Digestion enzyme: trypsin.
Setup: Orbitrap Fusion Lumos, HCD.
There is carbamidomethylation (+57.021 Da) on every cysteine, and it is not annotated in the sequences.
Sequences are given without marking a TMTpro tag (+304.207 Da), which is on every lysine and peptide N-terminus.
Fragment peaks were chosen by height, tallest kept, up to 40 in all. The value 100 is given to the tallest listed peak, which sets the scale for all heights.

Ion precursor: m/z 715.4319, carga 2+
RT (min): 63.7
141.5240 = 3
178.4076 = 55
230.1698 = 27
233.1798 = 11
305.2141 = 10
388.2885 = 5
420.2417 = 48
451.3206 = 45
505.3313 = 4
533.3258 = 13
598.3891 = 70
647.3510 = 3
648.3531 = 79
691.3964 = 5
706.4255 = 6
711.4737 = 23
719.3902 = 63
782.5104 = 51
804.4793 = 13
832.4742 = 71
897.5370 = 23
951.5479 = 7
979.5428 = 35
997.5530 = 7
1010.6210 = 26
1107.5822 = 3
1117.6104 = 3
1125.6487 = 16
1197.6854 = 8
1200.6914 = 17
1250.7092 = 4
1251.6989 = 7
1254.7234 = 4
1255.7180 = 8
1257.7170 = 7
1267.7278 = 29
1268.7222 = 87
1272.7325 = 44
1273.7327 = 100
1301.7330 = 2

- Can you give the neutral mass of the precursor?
  Evaluating 2 × (m/z − 1.00728) gives 1428.849 Da.

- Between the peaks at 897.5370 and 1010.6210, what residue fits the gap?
  Between the peaks lies a gap of 113.0840, matching leucine or isoleucine (L/I), for which the residue mass is 113.0841.

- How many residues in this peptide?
  Peptide length = 7 residues.

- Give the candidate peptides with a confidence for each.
  1. DIDAIFK (confident, 99%)

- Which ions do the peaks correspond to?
  whole tag 305.2141
b1+ 420.2417
y1+ 451.3206
a2+ 505.3313
b2+ 533.3258
y2+ 598.3891
b3+ 648.3531
a4+ 691.3964
precursor-H2O++ 706.4255
y3+ 711.4737
b4+ 719.3902
y4+ 782.5104
a5+ 804.4793
b5+ 832.4742
y5+ 897.5370
a6+ 951.5479
b6+ 979.5428
y6+ 1010.6210

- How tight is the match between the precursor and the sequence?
  Theory gives m/z 715.4310; the error is then +1.3 ppm.

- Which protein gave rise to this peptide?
  Eukaryotic translation initiation factor 4H (EIF4H, Q15056), residues 57 to 63.

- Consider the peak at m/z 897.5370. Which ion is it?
  What appears at m/z 897.5370 is y5+, namely the last 5 residues (DAIFK), charge 1+.

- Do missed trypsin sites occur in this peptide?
  Zero.